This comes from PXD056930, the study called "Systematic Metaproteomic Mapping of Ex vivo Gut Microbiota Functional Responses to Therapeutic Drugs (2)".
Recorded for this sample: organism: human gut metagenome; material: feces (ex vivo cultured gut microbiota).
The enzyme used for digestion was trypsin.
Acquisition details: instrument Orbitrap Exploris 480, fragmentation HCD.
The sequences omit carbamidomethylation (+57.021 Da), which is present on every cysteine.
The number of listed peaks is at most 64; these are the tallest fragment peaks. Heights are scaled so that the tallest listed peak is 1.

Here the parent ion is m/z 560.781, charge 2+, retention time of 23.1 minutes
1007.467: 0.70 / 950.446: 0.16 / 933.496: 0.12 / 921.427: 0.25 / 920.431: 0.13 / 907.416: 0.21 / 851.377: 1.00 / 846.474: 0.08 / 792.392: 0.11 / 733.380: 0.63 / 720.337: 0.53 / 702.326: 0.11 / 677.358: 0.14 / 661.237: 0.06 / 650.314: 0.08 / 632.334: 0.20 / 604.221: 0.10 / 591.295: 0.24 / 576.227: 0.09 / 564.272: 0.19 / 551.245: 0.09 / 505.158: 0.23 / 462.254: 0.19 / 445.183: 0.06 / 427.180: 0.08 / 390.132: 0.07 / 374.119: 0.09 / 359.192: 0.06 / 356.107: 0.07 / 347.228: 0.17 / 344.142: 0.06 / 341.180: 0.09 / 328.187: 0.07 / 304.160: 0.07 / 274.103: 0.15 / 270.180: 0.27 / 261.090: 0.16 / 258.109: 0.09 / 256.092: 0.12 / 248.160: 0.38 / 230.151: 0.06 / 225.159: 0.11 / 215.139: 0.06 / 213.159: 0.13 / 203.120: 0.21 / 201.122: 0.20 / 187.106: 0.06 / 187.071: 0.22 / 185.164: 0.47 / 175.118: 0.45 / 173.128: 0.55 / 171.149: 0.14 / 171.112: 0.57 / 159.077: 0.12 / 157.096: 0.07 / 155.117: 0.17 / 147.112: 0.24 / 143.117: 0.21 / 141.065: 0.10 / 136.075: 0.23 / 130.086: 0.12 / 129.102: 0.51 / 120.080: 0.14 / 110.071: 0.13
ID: LGVMEEDVTK, 0.99
Modifications: none | Formula: C47H81N11O18S | Explained intensity: 46% | Backbone bonds with an ion: 9 of 9 | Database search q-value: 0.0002 | Order not shown by the fragments: none
Fragment assignments: 851.377 [y7]; 1007.467 [y9]; 171.112 [b2]; 720.337 [y6]; 129.102 [y1-H2O]; 248.160 [y2]; 270.180 [b3]; 591.295 [y5]; 147.112 [y1]; 505.158 [internal MEED]; 143.117 [a2]; 462.254 [y4]; 347.228 [y3]; 950.446 [y8]; 130.086 [y1-NH3]; 702.326 [y6-H2O]; 374.119 [internal EED]; 356.107 [internal EED-H2O]; 390.132 [internal MEE]; 344.142 [internal EDV]; 230.151 [y2-H2O]
Likely also present: LVDAAVGDMTK (2+, m/z 560.29): 213.159 [b2]; 328.187 [b3]; 551.245 [y5]; 650.314 [y6]; 792.392 [y8]; 907.416 [y9]